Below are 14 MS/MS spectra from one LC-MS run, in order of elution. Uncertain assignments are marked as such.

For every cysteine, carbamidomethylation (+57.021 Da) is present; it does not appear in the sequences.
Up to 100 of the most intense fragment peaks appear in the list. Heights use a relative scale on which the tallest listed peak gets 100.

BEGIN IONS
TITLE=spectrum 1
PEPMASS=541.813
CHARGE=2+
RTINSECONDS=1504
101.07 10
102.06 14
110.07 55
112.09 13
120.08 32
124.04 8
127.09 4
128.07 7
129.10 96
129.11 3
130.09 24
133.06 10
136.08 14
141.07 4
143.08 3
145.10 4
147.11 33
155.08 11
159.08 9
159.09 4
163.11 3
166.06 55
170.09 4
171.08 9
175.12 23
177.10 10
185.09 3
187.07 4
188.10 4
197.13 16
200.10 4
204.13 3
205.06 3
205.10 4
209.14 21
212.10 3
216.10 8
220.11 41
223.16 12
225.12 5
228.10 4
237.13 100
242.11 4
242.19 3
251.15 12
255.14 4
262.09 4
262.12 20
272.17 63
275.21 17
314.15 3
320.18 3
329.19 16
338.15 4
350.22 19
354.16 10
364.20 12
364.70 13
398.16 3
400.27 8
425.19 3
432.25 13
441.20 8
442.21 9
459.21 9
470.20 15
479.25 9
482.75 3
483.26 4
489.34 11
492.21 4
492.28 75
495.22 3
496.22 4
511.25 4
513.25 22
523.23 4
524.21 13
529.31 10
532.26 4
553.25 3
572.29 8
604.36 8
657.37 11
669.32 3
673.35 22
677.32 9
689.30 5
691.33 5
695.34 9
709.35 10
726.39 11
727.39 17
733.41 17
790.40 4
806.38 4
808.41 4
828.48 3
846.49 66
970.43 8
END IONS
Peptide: VHLEDTLKK, 0.99
Protein's organism: Homo sapiens
Peaks accounted for: 147.11 is y1 +K; 275.21 is y2 +K; 489.34 is y4 +TL; 604.36 is y5 +D; 733.41 is y6 +E; 846.49 is y7 +L; 492.28 is y8 2+ +H; 237.13 is b2 +VH; 350.22 is b3 +L; 695.34 is b6 +EDT; 808.41 is b7 +L; 129.10 is y1-H2O; 130.09 is y1-NH3; 828.48 is y7-H2O; 677.32 is b6-H2O; 790.40 is b7-H2O; 209.14 is a2; 459.21 is int(LEDT); 495.22 is int(HLED); 102.06 is imm(E); 110.07 is imm(H)

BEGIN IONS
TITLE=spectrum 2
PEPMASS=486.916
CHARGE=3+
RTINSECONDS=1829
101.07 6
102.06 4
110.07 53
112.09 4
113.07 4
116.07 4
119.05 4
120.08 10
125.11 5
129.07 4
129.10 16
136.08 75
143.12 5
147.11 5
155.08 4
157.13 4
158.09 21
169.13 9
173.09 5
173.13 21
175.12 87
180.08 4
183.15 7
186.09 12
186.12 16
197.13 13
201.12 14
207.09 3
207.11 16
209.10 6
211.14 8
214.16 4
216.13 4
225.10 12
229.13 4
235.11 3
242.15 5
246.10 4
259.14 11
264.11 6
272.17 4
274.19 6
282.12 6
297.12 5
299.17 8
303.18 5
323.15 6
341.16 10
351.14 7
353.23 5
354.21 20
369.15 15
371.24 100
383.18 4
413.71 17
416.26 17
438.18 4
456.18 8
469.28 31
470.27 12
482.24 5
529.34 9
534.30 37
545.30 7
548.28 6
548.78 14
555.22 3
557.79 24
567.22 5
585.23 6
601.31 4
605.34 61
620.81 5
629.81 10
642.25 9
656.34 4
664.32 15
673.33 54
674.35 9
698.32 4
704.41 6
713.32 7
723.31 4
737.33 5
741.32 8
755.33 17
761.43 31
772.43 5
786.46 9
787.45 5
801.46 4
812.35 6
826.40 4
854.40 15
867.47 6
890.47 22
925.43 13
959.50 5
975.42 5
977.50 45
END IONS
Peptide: LSGSHSQ(+0.98)GVAYPVR, 0.99
Protein's organism: Homo sapiens
Peaks accounted for: 175.12 is y1 +R; 274.19 is y2 +V; 371.24 is y3 +P; 186.12 is y3 2+; 534.30 is y4 +Y; 605.34 is y5 +A; 303.18 is y5 2+; 704.41 is y6 +V; 761.43 is y7 +G; 890.47 is y8 +Q(+0.98); 977.50 is y9 +S; 557.79 is y10 2+ +H; 601.31 is y11 2+ +S; 629.81 is y12 2+ +G; 673.33 is y13 2+ +S; 201.12 is b2 +LS; 482.24 is b5 +GSH; 698.32 is b7 +SQ(+0.98); 755.33 is b8 +G; 854.40 is b9 +V; 925.43 is b10 +A; 158.09 is y1-NH3; 353.23 is y3-H2O; 354.21 is y3-NH3; 259.14 is y4-NH3 2+; 959.50 is y9-H2O; 548.78 is y10-H2O 2+; 620.81 is y12-H2O 2+; 664.32 is y13-H2O 2+; 173.13 is a2; 826.40 is a9; 169.13 is int(PV-CO); 197.13 is int(PV); 207.09 is int(SH-H2O); 207.11 is int(AY-CO); 225.10 is int(SH); 235.11 is int(AY); 264.11 is int(GSH-H2O); 282.12 is int(GSH); 369.15 is int(SGSH); 110.07 is imm(H); 112.09 is imm(R-NH3); 136.08 is imm(Y)

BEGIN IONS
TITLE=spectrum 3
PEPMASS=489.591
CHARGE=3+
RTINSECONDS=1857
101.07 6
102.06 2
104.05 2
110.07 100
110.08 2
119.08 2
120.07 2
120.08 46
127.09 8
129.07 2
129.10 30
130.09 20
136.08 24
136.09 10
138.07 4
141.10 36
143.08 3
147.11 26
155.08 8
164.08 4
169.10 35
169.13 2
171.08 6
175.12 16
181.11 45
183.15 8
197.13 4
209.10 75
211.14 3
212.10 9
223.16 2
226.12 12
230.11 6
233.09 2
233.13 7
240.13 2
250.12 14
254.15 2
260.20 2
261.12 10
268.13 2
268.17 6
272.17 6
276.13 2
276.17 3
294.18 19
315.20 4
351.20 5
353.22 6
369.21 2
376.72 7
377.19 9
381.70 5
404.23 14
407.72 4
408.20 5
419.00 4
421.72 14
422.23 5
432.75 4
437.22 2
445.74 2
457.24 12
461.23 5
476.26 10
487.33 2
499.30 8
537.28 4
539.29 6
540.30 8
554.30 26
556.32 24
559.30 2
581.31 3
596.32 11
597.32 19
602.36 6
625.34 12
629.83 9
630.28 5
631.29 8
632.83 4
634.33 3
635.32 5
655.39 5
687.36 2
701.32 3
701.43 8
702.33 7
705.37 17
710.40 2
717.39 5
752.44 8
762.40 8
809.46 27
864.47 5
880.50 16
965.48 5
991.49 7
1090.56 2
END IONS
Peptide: HAPAVTQHAPYFK, 0.99
Protein's organism: Homo sapiens
Peaks accounted for: 147.11 is y1 +K; 294.18 is y2 +F; 457.24 is y3 +Y; 554.30 is y4 +P; 625.34 is y5 +A; 762.40 is y6 +H; 381.70 is y6 2+; 991.49 is y8 +TQ; 1090.56 is y9 +V; 581.31 is y10 2+ +A; 629.83 is y11 2+ +P; 209.10 is b2 +HA; 377.19 is b4 +PA; 476.26 is b5 +V; 705.37 is b7 +TQ; 421.72 is b8 2+ +H; 129.10 is y1-H2O; 130.09 is y1-NH3; 276.17 is y2-H2O; 437.22 is y7-NH3 2+; 559.30 is b6-H2O; 687.36 is b7-H2O; 181.11 is a2; 141.10 is int(AP-CO); 169.10 is int(AP); 212.10 is int(TQ-H2O); 230.11 is int(TQ); 233.13 is int(PY-CO); 240.13 is int(APA); 261.12 is int(PY); 268.17 is int(PAV); 634.33 is int(PAVTQH); 101.07 is imm(Q); 110.07 is imm(H); 120.08 is imm(F); 136.08 is imm(Y)

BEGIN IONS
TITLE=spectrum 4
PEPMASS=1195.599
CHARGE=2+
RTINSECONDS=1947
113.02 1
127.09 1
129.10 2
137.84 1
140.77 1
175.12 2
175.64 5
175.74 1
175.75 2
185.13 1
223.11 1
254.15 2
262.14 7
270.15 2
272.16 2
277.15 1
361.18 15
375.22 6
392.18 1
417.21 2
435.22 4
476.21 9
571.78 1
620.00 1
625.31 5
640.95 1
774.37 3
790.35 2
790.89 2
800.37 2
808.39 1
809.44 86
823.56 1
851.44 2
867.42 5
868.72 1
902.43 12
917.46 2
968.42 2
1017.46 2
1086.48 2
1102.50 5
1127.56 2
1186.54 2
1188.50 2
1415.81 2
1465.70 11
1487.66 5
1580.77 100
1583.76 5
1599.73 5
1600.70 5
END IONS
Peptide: KAWEAWPVASFRHPQWTHR, 0.30
Peaks accounted for: 175.12 is y1 +R; 851.44 is b7-H2O

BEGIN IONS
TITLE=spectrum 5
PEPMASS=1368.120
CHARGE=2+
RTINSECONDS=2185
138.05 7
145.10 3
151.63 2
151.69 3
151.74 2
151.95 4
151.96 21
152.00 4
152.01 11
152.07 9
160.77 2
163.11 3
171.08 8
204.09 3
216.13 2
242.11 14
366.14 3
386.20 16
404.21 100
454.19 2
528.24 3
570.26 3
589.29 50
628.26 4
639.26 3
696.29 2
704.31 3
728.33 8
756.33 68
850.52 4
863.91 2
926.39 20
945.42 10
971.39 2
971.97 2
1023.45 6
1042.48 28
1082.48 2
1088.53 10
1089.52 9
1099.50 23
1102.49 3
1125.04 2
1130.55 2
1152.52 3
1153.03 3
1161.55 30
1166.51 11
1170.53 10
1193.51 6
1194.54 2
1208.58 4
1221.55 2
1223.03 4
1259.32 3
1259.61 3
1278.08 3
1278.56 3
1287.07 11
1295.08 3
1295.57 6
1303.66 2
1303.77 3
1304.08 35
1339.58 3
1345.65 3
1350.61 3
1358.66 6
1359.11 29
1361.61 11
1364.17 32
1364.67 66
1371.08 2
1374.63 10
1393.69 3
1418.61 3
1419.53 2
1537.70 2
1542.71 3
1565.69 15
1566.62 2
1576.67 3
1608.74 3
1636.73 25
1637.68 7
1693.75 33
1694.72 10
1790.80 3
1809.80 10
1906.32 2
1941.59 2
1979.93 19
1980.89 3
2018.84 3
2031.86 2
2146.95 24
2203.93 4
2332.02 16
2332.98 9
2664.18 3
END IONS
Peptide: no peptide assigned

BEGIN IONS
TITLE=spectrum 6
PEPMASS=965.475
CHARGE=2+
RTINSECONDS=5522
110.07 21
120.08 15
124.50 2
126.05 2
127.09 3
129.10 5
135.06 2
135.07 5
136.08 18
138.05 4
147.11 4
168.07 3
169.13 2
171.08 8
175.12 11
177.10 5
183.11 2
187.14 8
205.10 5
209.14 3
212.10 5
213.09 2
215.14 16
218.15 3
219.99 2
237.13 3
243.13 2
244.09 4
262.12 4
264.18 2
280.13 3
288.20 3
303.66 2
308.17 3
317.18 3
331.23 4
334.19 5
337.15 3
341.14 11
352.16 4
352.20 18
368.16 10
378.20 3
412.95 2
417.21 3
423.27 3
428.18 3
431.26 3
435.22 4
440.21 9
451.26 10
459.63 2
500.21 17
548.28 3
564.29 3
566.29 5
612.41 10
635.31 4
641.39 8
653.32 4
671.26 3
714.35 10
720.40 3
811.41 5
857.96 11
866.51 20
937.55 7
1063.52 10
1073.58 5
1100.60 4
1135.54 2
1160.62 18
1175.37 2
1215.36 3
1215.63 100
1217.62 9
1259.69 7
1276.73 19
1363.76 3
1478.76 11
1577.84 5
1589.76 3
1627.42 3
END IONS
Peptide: N(+0.98)GASPNEVSSDGTTPLAIAK, 0.85
Protein's organism: Homo sapiens
Peaks accounted for: 147.11 is y1 +K; 218.15 is y2 +A; 331.23 is y3 +I; 612.41 is y6 +PLA; 1073.58 is y11; 1160.62 is y12 +S; 1259.69 is y13 +V; 244.09 is b3 +N(+0.98)GA; 428.18 is b5 +SP; 671.26 is b7 +NE; 129.10 is y1-H2O

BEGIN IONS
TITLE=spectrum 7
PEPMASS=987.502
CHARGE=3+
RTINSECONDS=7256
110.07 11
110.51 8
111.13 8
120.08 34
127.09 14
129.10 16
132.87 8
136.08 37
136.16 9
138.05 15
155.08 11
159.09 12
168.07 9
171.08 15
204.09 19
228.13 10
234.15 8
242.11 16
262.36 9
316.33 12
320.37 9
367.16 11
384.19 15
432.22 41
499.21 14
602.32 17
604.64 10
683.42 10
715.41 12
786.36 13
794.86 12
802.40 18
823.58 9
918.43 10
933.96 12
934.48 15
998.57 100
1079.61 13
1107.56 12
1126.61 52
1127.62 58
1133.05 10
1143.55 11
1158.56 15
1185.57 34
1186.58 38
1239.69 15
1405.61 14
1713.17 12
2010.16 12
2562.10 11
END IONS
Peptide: QVCHSVETVYKDLCLQPEQSLRLR with an M+2 precursor, 0.55
Peaks accounted for: 998.57 is y8; 1126.61 is y9 +Q; 1239.69 is y10 +L; 228.13 is b2 +QV; 110.07 is imm(H); 136.08 is imm(Y); 1127.62 is y9 isotope

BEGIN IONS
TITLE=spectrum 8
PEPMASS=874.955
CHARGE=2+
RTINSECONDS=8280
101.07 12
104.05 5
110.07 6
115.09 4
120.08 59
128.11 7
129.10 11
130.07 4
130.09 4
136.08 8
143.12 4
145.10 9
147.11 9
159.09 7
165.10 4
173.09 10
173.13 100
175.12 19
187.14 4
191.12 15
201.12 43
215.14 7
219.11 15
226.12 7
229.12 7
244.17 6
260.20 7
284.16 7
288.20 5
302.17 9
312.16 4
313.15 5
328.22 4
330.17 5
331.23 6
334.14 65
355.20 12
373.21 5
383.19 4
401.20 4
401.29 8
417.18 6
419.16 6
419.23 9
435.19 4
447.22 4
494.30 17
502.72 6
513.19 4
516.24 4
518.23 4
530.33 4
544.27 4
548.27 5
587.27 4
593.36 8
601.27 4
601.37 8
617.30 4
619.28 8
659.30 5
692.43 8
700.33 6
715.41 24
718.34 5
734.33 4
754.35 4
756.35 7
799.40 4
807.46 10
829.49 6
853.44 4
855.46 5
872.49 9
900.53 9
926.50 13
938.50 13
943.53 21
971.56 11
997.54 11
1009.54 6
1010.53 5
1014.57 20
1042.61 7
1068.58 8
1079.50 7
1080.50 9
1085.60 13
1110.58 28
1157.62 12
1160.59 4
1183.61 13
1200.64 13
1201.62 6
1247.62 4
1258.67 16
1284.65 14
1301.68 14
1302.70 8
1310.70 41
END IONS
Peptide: FADLTDAAARN(+0.98)AELLR with an M+1 precursor, 0.90
Protein's organism: Homo sapiens
Peaks accounted for: 175.12 is y1 +R; 288.20 is y2 +L; 401.29 is y3 +L; 530.33 is y4 +E; 601.37 is y5 +A; 872.49 is y7 +RN(+0.98); 943.53 is y8 +A; 1014.57 is y9 +A; 1085.60 is y10 +A; 1200.64 is y11 +D; 1301.68 is y12 +T; 219.11 is b2 +FA; 334.14 is b3 +D; 447.22 is b4 +L; 548.27 is b5 +T; 734.33 is b7 +DA; 855.46 is y7-NH3; 926.50 is y8-NH3; 997.54 is y9-NH3; 1068.58 is y10-NH3; 1183.61 is y11-NH3; 1284.65 is y12-NH3; 191.12 is a2; 419.23 is a4; 312.16 is int(DLT-H2O); 330.17 is int(DLT); 401.20 is int(ADLT); 120.08 is imm(F)

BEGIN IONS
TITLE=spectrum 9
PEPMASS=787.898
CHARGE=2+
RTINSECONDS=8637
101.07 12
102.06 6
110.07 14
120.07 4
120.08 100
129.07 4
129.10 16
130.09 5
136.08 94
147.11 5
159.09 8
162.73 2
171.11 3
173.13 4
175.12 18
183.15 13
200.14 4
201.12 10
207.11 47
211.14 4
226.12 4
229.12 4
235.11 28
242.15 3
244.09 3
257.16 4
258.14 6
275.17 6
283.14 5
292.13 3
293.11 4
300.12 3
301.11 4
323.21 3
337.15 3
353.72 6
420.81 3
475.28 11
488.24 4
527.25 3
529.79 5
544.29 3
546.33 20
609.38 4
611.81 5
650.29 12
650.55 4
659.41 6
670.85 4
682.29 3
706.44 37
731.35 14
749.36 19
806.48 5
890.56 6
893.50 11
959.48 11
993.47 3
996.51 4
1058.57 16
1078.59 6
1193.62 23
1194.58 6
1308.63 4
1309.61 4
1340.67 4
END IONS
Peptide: AYFN(+0.98)GQSFIASIQK, 0.99
Protein's organism: Homo sapiens
Peaks accounted for: 147.11 is y1 +K; 275.17 is y2 +Q; 475.28 is y4 +SI; 546.33 is y5 +A; 659.41 is y6 +I; 806.48 is y7 +F; 893.50 is y8 +S; 1078.59 is y10 +GQ; 1193.62 is y11 +N(+0.98); 1340.67 is y12 +F; 670.85 is y12 2+; 235.11 is b2 +AY; 682.29 is b6; 129.10 is y1-H2O; 130.09 is y1-NH3; 257.16 is y2-H2O; 258.14 is y2-NH3; 207.11 is a2; 173.13 is int(SI-CO); 201.12 is int(SI); 242.15 is int(IQ); 301.11 is int(N(+0.98)GQ); 101.07 is imm(Q); 120.08 is imm(F); 136.08 is imm(Y)

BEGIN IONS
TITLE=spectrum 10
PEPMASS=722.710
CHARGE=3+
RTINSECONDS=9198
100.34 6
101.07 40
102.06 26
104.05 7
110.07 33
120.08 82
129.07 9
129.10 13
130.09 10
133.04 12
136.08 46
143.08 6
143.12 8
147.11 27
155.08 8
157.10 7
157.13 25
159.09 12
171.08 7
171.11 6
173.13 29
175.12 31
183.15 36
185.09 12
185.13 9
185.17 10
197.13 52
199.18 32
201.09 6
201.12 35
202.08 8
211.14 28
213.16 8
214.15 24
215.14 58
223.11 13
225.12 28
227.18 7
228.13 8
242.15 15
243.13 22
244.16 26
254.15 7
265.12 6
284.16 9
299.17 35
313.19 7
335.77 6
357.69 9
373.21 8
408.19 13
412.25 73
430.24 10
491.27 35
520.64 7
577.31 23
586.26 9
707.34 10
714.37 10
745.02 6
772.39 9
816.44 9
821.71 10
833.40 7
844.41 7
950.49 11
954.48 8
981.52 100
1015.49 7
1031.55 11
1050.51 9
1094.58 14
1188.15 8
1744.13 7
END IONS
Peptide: QLGCGWAVQALPGLHFTPGR with an M+1 precursor, 0.90
Protein's organism: Homo sapiens
Peaks accounted for: 175.12 is y1 +R; 430.24 is y4 +TPG; 577.31 is y5 +F; 714.37 is y6 +H; 357.69 is y6 2+; 981.52 is y9 +PGL; 491.27 is y9 2+; 242.15 is b2 +QL; 299.17 is b3 +G; 816.44 is y15-H2O 2+; 225.12 is b2-NH3; 101.07 is a1; 214.15 is a2; 412.25 is int(VQAL); 110.07 is imm(H); 120.08 is imm(F); 133.04 is imm(C(cam)); 159.09 is imm(W)

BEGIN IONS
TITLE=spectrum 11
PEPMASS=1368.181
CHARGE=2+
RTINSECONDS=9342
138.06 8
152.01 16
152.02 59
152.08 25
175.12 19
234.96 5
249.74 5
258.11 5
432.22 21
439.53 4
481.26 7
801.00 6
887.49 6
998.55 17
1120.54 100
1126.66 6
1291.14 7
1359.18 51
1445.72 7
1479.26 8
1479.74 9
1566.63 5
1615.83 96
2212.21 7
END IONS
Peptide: GPP(+15.99)GRP(+15.99)GLP(+15.99)GADGLP(+15.99)GPPGTM(+15.99)LMLPFR, 0.25 or GP(+15.99)PGRP(+15.99)GLP(+15.99)GADGLP(+15.99)GPP(+15.99)GTMLMLPFR, 0.10
The site of the modification is ambiguous.
Peaks accounted for for the first candidate: 175.12 is y1 +R; 1445.72 is y13; 1615.83 is y15 +GL; 1291.14 is y25 2+; 481.26 is b5; 1120.54 is b12; 1359.18 is precursor-H2O 2+

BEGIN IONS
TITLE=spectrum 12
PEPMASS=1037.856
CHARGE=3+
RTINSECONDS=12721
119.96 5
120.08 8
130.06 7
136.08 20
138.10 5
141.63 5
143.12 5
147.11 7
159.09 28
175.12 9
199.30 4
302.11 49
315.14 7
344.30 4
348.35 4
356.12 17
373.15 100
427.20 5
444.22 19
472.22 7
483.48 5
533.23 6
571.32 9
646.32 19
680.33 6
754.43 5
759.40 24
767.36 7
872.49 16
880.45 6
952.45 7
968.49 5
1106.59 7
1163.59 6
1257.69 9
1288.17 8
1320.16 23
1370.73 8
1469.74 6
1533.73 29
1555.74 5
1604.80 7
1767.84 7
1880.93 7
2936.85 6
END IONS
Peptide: WDAVPGASGYLILYAPLTEGLAGDEKEM(+15.99)K with an M+1 precursor, 0.85
Protein's organism: Homo sapiens
Peaks accounted for: 147.11 is y1 +K; 680.33 is y5; 1533.73 is y14; 767.36 is y14 2+; 1604.80 is y15 +A; 1767.84 is y16 +Y; 1880.93 is y17 +L; 1320.16 is y25 2+; 302.11 is b2 +WD; 373.15 is b3 +A; 472.22 is b4 +V; 1469.74 is y14-CH4SO; 1288.17 is y25-CH4SO 2+; 444.22 is a4; 533.23 is int(PGASGY); 136.08 is imm(Y); 159.09 is imm(W)

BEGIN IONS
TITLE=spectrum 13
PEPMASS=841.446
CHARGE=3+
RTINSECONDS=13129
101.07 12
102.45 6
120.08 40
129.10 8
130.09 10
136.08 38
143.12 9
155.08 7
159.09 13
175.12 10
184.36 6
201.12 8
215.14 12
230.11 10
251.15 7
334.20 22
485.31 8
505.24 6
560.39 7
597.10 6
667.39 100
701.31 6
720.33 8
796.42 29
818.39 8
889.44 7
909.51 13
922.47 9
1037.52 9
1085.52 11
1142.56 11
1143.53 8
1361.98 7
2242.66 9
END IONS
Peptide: HLPFEGGLAYGIDQLLEPPGLGAR with an M+2 precursor, 0.85
Protein's organism: Homo sapiens
Peaks accounted for: 175.12 is y1 +R; 667.39 is y7; 334.20 is y7 2+; 909.51 is y9 +LE; 251.15 is b2 +HL; 1142.56 is b11; 155.08 is int(PG); 101.07 is imm(Q); 120.08 is imm(F); 136.08 is imm(Y)

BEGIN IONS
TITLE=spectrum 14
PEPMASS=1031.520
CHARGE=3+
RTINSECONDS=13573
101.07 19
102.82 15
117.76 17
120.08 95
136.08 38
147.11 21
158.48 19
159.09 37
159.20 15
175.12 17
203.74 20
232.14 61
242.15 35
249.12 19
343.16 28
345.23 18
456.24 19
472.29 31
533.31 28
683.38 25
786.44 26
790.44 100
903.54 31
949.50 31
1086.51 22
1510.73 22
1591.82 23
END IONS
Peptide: LQVQDVPAGDDTYVCTAQNLLGSISTIGR with an M+1 precursor, 0.60 or LQVQDVPAGDDTYVCTAQN(+0.98)LLGSISTIGR, 0.25 or LQVQDVPAGDDTYVCTAQ(+0.98)NLLGSISTIGR, 0.05
A deamidated peptide is hard to tell from a heavier isotope of the unmodified one.
Protein's organism: Homo sapiens
Peaks accounted for for the first candidate: 175.12 is y1 +R; 232.14 is y2 +G; 345.23 is y3 +I; 533.31 is y5 +ST; 790.44 is y8 +GSI; 903.54 is y9 +L; 242.15 is b2 +LQ; 683.38 is b6; 343.16 is int(VQD); 101.07 is imm(Q); 136.08 is imm(Y)

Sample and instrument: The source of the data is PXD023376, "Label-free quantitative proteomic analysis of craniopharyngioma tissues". Derived from Homo sapiens. Experimental condition: material: tumor tissue; clinical group: papillary craniopharyngioma. Peptides were generated by digestion with trypsin. Instrument used: Q Exactive Plus. Fragmentation used: HCD.